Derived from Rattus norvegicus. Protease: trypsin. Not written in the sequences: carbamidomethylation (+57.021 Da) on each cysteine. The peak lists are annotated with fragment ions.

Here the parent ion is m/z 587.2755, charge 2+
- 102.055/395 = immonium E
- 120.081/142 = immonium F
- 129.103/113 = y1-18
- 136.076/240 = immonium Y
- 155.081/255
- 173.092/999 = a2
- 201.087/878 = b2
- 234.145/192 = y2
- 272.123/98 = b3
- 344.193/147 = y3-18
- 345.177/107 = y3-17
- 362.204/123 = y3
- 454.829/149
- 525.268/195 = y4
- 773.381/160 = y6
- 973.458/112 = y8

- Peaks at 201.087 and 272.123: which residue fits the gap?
  Gap: 71.036 | Match: alanine (A) | Residue mass: 71.037

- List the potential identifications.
  AEAETFYQSK
Probability: 0.99

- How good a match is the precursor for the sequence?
  That is an error of +1.3 ppm, since the calculated m/z is 587.2748.

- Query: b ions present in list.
  b2 and b3.